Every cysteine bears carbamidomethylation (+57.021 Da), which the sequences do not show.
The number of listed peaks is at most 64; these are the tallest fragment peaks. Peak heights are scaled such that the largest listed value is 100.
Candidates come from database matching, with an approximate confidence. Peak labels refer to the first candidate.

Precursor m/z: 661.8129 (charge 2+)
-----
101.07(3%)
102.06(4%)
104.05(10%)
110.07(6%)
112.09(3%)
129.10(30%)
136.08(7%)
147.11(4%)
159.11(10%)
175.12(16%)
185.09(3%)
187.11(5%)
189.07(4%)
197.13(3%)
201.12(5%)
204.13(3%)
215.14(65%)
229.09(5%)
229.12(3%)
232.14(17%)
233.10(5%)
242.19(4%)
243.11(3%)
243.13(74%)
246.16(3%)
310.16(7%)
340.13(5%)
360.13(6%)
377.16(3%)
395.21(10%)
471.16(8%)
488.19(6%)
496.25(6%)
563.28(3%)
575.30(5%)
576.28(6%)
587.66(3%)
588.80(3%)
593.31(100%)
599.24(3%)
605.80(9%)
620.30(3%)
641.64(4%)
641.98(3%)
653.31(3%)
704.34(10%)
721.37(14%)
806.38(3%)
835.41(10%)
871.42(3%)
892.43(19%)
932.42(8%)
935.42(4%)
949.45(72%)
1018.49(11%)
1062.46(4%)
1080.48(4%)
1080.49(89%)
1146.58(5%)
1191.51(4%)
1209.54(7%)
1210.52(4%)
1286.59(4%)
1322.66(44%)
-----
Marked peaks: 175.12 -> y1; 232.14 -> y2; 395.21 -> y3; 496.25 -> y4; 593.31 -> y5; 721.37 -> y6; 835.41 -> y7; 892.43 -> y8; 949.45 -> y9; 1080.49 -> y10; 1209.54 -> y11; 243.13 -> b2; 575.30 -> y5-H2O; 576.28 -> y5-NH3; 704.34 -> y6-NH3; 932.42 -> y9-NH3; 215.14 -> a2; 189.07 -> internal MG; 229.09 -> internal GGN; 360.13 -> internal MGGN; 101.07 -> Q immonium; 102.06 -> E immonium; 104.05 -> M immonium; 112.09 -> R-NH3 immonium; 136.08 -> Y immonium
Matches: {"IEMGGNQPTYGR": "99%"}
Calculated mass: 1321.6085 Da
Share of listed intensity explained: 71%
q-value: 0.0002
Protein match: Eukaryotic translation initiation factor 5B (SMACR_01718, A0A8S9A5E6)
Protein's organism: Sordaria macrospora
Measured neutral mass: 1321.611 Da
Order not shown by the fragments: none

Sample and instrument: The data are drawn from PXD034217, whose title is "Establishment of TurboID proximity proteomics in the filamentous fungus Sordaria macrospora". organism=Sordaria macrospora. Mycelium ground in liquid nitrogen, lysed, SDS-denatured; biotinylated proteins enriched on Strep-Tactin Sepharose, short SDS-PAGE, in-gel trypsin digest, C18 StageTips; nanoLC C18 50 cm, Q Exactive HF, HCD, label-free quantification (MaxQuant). Peptides were generated by digestion with trypsin. Spectrometer: Q Exactive HF. Fragment peaks have been charge-reduced to 1+ wherever their charge could be determined.